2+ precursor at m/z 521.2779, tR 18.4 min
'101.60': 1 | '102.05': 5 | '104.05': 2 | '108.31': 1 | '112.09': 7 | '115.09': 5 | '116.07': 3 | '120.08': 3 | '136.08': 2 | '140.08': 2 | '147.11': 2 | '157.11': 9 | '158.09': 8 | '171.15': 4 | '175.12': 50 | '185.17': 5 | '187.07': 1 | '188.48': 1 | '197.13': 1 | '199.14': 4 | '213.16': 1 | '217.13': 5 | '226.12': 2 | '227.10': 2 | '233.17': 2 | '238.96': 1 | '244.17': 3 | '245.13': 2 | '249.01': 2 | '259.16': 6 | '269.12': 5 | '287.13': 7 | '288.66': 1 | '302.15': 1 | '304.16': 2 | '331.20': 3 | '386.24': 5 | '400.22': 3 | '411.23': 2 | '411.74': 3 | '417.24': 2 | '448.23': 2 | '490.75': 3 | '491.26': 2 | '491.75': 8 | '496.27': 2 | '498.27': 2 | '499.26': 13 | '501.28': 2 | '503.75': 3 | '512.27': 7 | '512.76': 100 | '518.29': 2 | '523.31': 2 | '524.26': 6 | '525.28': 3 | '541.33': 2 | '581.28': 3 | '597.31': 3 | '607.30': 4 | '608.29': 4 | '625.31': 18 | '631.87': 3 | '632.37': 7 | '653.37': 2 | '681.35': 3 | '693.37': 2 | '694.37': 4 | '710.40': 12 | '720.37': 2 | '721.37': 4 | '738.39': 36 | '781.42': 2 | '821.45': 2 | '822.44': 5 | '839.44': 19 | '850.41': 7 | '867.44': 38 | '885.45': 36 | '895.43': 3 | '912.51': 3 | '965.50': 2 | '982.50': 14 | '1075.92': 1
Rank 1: RFGYTLER
Match confidence: 99%
Modifications: none
Formula: C47H72N14O13
Monoisotopic mass: 1040.5403 Da
Bond coverage: 6 of 7
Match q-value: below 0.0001
From protein: beta-N-acetylhexosaminidase (Amuc_1032, B2UQX3)
Species: Akkermansia muciniphila
Residues the ladder does not order: F2-G3
Annotated peaks:
imm E: 102.05
imm R-NH3: 112.09
imm F: 120.08
imm Y: 136.08
y1-H2O: 157.11
y1-NH3: 158.09
y1: 175.12
y2-NH3: 287.13
y2: 304.16
y3-NH3: 400.22
y3: 417.24
a4: 496.27
p-H2O^2+: 512.27
p-NH3^2+: 512.76
y4: 518.29
b4: 524.26
a5: 597.31
b5-H2O: 607.30
b5-NH3: 608.29
b5: 625.31
y5: 681.35
a6: 710.40
b6-H2O: 720.37
b6-NH3: 721.37
b6: 738.39
a7: 839.44
b7-NH3: 850.41
b7: 867.44
y7: 885.45

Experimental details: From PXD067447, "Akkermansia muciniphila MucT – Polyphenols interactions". In terms of species, the sample is from Akkermansia muciniphila ATCC BAA-835. Conditions of this sample: strain: MucT (ATCC BAA-835); material: cells; medium: basal medium; treatment: vehicle control; time: 21 h. enzyme=trypsin. Instrument: Orbitrap Exploris 480 (fragmentation by HCD).